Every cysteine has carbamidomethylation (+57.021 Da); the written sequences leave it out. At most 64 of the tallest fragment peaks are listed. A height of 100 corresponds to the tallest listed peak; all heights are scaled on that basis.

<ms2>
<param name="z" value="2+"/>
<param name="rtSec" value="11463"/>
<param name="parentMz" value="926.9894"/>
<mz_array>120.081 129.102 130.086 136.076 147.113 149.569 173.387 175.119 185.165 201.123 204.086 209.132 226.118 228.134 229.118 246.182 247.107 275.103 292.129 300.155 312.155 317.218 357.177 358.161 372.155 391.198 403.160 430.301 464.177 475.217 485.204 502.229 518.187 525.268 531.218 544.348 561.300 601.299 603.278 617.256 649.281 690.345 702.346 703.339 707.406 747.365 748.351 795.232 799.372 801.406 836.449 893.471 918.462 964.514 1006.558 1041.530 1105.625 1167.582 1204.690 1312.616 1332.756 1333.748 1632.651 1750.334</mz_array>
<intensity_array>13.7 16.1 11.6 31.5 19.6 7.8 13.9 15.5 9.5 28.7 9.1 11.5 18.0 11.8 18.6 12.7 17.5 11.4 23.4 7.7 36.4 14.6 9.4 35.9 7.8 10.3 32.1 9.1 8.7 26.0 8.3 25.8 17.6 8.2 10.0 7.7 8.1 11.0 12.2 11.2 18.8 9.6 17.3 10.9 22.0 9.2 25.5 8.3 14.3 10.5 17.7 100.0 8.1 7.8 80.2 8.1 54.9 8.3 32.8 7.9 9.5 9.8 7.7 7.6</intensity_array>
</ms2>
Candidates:
- DLT[+27.9949]YQVVLGEYNLAVK | 80%
- something unlisted | 20%
Assigned peaks:
147.11 → y1
246.18 → y2
317.22 → y3
430.30 → y4
544.35 → y5
707.41 → y6
836.45 → y7
893.47 → y8
1006.56 → y9
1105.63 → y10
1204.69 → y11
1332.76 → y12
229.12 → b2
358.16 → b3
649.28 → b5
748.35 → b6
129.10 → y1-18
130.09 → y1-17
201.12 → a2
228.13 → internal-QV
292.13 → internal-YQ
300.16 → internal-LGE
391.20 → internal-YQV
464.18 → internal-GEYN
136.08 → immonium Y

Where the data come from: Recorded for this sample: organism: human gut microbiota; material: fecal microbes (stool). Proteins were digested with trypsin. Instrument = Orbitrap Fusion; fragmentation = HCD.